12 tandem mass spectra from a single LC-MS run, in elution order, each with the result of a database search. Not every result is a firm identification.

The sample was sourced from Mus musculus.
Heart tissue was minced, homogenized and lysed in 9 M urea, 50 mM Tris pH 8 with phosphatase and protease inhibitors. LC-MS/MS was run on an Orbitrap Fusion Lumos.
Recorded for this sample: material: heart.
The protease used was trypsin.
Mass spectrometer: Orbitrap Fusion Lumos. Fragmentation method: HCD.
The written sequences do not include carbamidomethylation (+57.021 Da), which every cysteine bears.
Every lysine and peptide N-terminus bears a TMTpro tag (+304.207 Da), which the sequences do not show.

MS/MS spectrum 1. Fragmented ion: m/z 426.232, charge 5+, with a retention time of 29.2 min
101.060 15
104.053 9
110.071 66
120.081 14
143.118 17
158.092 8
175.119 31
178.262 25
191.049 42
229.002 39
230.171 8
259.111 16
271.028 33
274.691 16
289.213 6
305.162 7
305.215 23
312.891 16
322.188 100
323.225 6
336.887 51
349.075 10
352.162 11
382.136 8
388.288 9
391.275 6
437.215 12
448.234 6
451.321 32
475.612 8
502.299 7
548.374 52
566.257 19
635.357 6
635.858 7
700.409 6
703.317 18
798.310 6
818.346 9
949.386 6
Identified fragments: M immonium 104.053 | H immonium 110.071 | F immonium 120.081 | y1-NH3 158.092 | y1 175.119 | y2-NH3 305.162 | tag ion 305.215 | y2 322.188 | b3+++ 336.887 | y5++ 352.162 | int. DHE 382.136 | y3 437.215 | b7+++ 475.612 | y4 566.257 | y5 703.317 | y6 818.346 | y7 949.386
Best match: RKN(+0.98)GLMDHEDFR [fairly high]
Matched intensity: 51%; Backbone bonds with an ion: 8 of 11

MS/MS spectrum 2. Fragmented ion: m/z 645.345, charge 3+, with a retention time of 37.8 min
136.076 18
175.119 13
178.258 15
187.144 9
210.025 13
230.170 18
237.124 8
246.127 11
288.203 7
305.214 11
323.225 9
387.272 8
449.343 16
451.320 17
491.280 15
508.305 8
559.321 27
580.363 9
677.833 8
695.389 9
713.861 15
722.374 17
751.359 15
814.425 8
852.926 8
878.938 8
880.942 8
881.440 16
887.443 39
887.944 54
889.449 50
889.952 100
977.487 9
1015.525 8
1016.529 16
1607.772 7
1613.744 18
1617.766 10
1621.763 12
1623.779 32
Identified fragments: tag ion 305.214 | y1 451.320 | b2 491.280 | y2 580.363 | b9++ 677.833 | y3 695.389 | y9-NH3++ 713.861 | y9++ 722.374
Best match: ADW(+31.99)SSLSRDEK [very low]

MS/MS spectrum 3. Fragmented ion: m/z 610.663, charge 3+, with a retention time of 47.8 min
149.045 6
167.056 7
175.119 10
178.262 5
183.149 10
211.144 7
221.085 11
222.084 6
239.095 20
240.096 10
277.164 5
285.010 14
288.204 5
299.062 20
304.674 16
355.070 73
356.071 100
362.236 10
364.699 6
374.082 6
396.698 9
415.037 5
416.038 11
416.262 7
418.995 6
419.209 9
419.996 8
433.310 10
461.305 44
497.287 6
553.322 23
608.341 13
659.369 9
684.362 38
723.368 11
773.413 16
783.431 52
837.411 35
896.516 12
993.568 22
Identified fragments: y1 175.119 | int. PL-CO 183.149 | int. PL 211.144 | y4++ 277.164 | y2 288.204 | b1 362.236 | y3 416.262 | a2 433.310 | b2 461.305 | y8++ 497.287 | y4 553.322 | b3 608.341 | b4-CH4SO 659.369 | y5 684.362 | b4 723.368 | b5-CH4SO 773.413 | y6 783.431 | b5 837.411 | y7 896.516 | y8 993.568
Best match: GVM(+15.99)DNPLVMHQLR [high]
Matched intensity: 50%; Backbone bonds with an ion: 12 of 12

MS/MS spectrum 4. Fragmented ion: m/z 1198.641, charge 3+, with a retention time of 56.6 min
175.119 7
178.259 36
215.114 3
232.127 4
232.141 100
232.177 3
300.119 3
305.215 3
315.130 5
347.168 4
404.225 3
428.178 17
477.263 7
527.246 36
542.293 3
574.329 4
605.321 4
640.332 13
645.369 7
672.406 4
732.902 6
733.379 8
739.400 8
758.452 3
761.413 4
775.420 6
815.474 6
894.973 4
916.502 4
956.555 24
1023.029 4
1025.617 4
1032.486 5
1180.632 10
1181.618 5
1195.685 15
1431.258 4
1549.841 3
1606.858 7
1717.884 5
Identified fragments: y1 175.119 | int. P(+15.99)GE 300.119 | tag ion 305.215 | int. GSP(+15.99)G 315.130 | y4 404.225 | int. QP(+15.99)GE 428.178 | b2 477.263 | y6 574.329 | b4 605.321 | y7 645.369 | b9++ 732.902 | b5 733.379 | y8 758.452 | b10++ 761.413 | y17++ 775.420 | y9 815.474 | b13++ 894.973 | b16++ 1023.029 | y11 1025.617 | b8 1032.486 | y13 1195.685 | y28++ 1431.258 | y17 1549.841 | y18 1606.858 | y19-NH3 1717.884
Best match: GDAGQP(+15.99)GEKGPP(+15.99)GAQGPP(+15.99)GSP(+15.99)GPLGIAGLTGAR [very low]

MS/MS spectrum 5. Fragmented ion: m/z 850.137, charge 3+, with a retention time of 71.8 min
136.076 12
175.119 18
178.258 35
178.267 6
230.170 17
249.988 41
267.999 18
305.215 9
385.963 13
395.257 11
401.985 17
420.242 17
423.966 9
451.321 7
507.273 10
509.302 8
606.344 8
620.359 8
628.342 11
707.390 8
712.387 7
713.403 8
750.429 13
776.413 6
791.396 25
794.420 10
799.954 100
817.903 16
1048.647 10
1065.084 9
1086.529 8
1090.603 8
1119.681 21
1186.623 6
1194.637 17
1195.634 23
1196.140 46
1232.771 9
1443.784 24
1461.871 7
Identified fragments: Y immonium 136.076 | y1 175.119 | tag ion 305.215 | b1 420.242 | b2 507.273 | b3 620.359 | b4 707.390 | b5-H2O 776.413 | b5 794.420 | y6 1048.647 | b7 1086.529 | y7 1119.681 | y8 1232.771 | y10 1461.871
Best match: DSISSYETQIAALKQER as its M+1 isotope [high]
Matched intensity: 23%; Backbone bonds with an ion: 10 of 16

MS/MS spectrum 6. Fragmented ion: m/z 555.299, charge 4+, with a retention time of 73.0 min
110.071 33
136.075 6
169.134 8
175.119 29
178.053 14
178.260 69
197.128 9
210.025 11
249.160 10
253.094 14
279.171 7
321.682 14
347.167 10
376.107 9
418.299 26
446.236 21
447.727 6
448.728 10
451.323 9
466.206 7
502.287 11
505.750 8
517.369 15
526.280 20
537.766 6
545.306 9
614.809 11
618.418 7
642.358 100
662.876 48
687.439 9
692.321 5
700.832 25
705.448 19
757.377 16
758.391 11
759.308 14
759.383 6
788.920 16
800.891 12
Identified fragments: H immonium 110.071 | int. PV-CO 169.134 | y1 175.119 | int. PV 197.128 | int. HD 253.094 | y6++ 321.682 | y3 347.167 | b1 418.299 | y4 446.236 | y8++ 447.727 | int. VNHD 466.206 | b2 517.369 | y5 545.306 | b3 618.418 | y6 642.358 | b4-H2O 687.439 | y13-NH3++ 692.321 | y13++ 700.832 | b4 705.448 | y7 757.377 | b12++ 788.920 | y15++ 800.891
Best match: LVTSIGDVVNHDPVVGDR + a sodium ion in place of a proton (+21.982 Da) (site open) [fairly high]

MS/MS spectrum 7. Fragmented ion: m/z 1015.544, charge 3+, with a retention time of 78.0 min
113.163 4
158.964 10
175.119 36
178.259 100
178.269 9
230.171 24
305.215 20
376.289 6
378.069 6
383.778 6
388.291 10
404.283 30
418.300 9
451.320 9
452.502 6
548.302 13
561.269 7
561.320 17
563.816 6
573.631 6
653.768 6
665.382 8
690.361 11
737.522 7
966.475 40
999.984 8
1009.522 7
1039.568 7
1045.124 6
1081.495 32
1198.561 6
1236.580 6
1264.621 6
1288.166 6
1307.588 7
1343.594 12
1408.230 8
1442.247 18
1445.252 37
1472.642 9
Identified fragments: y1 175.119 | tag ion 305.215 | y4 561.320 | y5 690.361 | b1 737.522 | y7 966.475 | y13++ 1009.522 | b9++ 1039.568 | y8 1081.495 | y10 1343.594 | y11 1472.642
Best match: KECKIEFDDFEECLLR as its M+1 isotope [high]
Matched intensity: 34%; Backbone bonds with an ion: 9 of 15

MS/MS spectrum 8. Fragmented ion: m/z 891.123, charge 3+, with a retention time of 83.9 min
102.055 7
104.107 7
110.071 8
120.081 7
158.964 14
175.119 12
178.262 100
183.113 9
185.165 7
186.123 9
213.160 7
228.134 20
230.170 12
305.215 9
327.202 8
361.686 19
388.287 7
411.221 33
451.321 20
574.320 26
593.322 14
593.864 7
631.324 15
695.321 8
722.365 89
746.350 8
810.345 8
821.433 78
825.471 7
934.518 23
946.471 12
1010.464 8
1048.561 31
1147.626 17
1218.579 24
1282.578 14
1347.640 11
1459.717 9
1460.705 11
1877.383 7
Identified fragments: E immonium 102.055 | y1 175.119 | int. VL-CO 185.165 | int. VL 213.160 | int. LN 228.134 | tag ion 305.215 | int. VLN 327.202 | b3 593.322 | y5-CH4SO 631.324 | y5 695.321 | b4 722.365 | y6-CH4SO 746.350 | y6 810.345 | b5 821.433 | b6 934.518 | y8-CH4SO 946.471 | y8 1010.464 | b7 1048.561 | b8 1147.626 | y11-CH4SO 1218.579 | y11 1282.578 | y13-CH4SO 1459.717
Best match: SSNEVLNVIQGNTTVDELM(+15.99)MR as its M+1 isotope [low]; alternatively SSNEVLNVIQGNTTVDELMM(+15.99)R as its M+1 isotope [low]
Positional isomers that this scan does not fully resolve.

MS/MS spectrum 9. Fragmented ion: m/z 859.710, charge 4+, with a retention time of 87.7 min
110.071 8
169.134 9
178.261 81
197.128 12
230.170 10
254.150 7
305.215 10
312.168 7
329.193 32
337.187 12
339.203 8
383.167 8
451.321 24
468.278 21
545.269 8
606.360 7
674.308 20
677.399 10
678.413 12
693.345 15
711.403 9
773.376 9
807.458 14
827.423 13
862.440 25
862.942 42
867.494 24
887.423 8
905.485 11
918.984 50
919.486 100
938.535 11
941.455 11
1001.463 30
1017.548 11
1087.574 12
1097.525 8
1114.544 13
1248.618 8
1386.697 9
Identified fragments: H immonium 110.071 | tag ion 305.215 | y3-NH3 312.168 | y3 329.193 | int. PLGA 339.203 | y5 545.269 | b3 606.360 | y6 674.308 | b4 677.399 | b11++ 693.345 | y7 773.376 | b15++ 862.440 | b15++ isotope 862.942 | y8 887.423 | b16++ 918.984 | b16++ isotope 919.486 | y9 1001.463 | y10-NH3 1097.525 | y10 1114.544 | b10 1248.618
Best match: MAVAAQEGDAHPLGALP(+15.99)VGTLINNVESEPGR as its M+2 isotope [fairly high]
Matched intensity: 57%; Backbone bonds with an ion: 13 of 30

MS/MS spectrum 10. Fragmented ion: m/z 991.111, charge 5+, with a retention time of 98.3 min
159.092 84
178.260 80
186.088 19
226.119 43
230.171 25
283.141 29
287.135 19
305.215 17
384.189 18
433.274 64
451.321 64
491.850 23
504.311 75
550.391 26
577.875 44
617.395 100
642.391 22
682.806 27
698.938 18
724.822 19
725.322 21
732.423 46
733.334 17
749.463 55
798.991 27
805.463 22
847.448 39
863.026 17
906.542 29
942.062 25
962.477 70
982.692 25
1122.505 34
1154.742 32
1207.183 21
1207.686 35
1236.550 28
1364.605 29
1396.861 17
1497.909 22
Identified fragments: W immonium 159.092 | int. GQ 186.088 | int. PQ 226.119 | int. PQG 283.141 | int. QTG 287.135 | tag ion 305.215 | int. PQGT 384.189 | b1 433.274 | y1 451.321 | y3++ 491.850 | b2 504.311 | y2 550.391 | y5++ 577.875 | b3 617.395 | y6++ 642.391 | y7++ 698.938 | b4 732.423 | y8++ 749.463 | y9++ 798.991 | b5 847.448 | y10++ 863.026 | y11++ 906.542 | y12++ 942.062 | b6 962.477 | y3 982.692 | b7 1122.505 | y5 1154.742 | y17++ 1207.183 | y17++ isotope 1207.686 | b8 1236.550 | b9 1364.605 | y7 1396.861 | y8 1497.909
Best match: QAIDDDCNQTGQMTAGLLDWPQGTFASQVTLEGDKVK as its M+1 isotope [high]
Matched intensity: 85%; Backbone bonds with an ion: 21 of 36

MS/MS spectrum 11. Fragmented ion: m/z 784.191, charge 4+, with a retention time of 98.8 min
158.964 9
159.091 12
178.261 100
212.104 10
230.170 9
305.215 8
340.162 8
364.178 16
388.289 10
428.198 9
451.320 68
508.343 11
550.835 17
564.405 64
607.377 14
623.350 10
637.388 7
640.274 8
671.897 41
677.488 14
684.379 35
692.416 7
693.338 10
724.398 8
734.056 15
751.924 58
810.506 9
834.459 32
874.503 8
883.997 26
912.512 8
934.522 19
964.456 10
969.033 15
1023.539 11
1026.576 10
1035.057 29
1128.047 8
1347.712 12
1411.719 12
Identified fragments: tag ion 305.215 | y1 451.320 | b4++ 550.835 | y2 564.405 | b5++ 607.377 | b6++ 671.897 | y3 677.488 | y9++ 684.379 | b9++ 834.459 | b10++ 883.997 | b11++ 934.522 | b12-H2O++ 969.033 | b13++ 1035.057
Best match: SEFKLELD(-18.01)DVTSNMEQIIK [low]; alternatively SEFKLELDD(-18.01)VTSNMEQIIK [low]
Positional isomers that this scan does not fully resolve.

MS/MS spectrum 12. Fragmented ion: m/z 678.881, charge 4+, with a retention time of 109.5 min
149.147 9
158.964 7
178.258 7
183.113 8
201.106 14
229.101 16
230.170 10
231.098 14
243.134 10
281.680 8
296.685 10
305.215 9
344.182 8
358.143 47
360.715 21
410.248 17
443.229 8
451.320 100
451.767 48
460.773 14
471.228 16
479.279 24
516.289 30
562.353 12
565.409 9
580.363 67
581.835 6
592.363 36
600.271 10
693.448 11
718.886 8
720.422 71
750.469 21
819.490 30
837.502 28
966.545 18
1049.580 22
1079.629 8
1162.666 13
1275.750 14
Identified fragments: int. PM-CO 201.106 | int. PM 229.101 | int. TE 231.098 | int. EL 243.134 | y2-H2O++ 281.680 | tag ion 305.215 | int. TEL 344.182 | int. PME 358.143 | y5-H2O++ 410.248 | y1 451.320 | int. LPME 471.228 | b2 479.279 | y2-H2O 562.353 | y2 580.363 | b3 592.363 | int. PMEIE 600.271 | y3 693.448 | y10++ 718.886 | b4 720.422 | y4 750.469 | b5 819.490 | y5 837.502 | y6 966.545 | b7 1049.580 | y7 1079.629 | b8 1162.666 | b9 1275.750
Best match: SSLQVTELLPMEIESGLEK as its M+1 isotope [high]
Matched intensity: 78%; Backbone bonds with an ion: 14 of 18